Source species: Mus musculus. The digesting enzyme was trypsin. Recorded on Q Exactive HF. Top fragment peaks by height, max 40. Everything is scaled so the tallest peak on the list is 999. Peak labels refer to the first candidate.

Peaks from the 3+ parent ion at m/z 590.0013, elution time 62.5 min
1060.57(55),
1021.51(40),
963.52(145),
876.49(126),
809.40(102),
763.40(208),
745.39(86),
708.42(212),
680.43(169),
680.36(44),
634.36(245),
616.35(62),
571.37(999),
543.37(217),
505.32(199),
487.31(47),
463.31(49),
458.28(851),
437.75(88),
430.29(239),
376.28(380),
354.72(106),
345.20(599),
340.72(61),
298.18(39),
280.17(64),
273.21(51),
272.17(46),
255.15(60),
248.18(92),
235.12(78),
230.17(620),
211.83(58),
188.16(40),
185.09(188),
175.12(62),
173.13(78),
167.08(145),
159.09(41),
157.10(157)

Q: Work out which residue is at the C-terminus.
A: K = lysine.

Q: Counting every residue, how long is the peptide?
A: Residues: 11.

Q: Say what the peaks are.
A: 157.10 = int. PS-CO | 167.08 = int. PS-H2O | 185.09 = int. PS | 230.17 = whole tag | 235.12 = int. HP | 280.17 = int. PSL-H2O | 298.18 = int. PSL | 345.20 = b1 | 354.72 = b4++ | 376.28 = y1 | 430.29 = a2 | 437.75 = b6-H2O++ | 458.28 = b2 | 487.31 = y2-H2O | 505.32 = y2 | 543.37 = a3 | 571.37 = b3 | 616.35 = y3-H2O | 634.36 = y3 | 680.43 = a4 | 708.42 = b4 | 745.39 = y4-H2O | 763.40 = y4 | 876.49 = y5 | 963.52 = y6 | 1060.57 = y7

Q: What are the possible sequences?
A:
#1 [TMT6plex]-DLLHPSLEEEK[TMT6plex]: almost certain

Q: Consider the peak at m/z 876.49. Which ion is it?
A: The signal at m/z 876.49 corresponds to y5, namely the last 5 residues (LEEEK), charge 1+.

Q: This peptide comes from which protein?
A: Small ribosomal subunit protein eS27-like (Rps27l, Q6ZWY3), residues 6 to 16.

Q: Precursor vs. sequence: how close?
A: Calc. m/z 590.0013, error 0.0 ppm.